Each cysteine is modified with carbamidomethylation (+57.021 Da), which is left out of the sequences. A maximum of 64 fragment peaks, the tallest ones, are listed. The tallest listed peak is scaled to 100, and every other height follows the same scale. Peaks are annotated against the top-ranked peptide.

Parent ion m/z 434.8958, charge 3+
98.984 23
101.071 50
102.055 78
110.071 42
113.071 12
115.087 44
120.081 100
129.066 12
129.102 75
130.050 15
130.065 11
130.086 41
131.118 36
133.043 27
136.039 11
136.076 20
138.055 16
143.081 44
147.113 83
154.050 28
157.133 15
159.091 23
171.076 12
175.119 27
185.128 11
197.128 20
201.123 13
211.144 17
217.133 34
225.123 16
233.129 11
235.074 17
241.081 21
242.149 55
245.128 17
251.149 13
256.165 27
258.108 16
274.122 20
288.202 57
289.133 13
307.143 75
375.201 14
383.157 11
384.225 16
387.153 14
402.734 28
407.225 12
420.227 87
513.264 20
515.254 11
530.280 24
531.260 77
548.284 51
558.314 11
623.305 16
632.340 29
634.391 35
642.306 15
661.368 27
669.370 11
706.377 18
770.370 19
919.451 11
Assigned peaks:
- y3, 420.227
- y1, 147.113
- immonium E, 102.055
- y4-NH3, 531.260
- y2, 307.143
- y1-H2O, 129.102
- y4, 548.284
- immonium Q, 101.071
- a2, 115.087
- b2, 143.081
- y1-NH3, 130.086
- immonium C(cam), 133.043
- b3, 256.165
- y5, 661.368
- y4-H2O, 530.280
- b5, 513.264
- b4, 384.225
- b6, 642.306
- internal QEE, 387.153
- y2-H2O, 289.133
- y8-H2O 2+, 515.254
- y7, 919.451
Proposed peptide: AALQEELQLCK (confident)
Formula: C55H95N15O19S; Precursor mass error: +0.5 ppm; Cleavages seen: 9 of 10; Measured neutral mass: 1301.666 Da; Order not shown by the fragments: none

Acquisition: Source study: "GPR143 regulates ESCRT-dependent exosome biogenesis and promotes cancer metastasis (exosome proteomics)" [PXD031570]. Sample origin: Homo sapiens. Sample details: strain: MCF7; material: exosomes. The instrument was Q Exactive.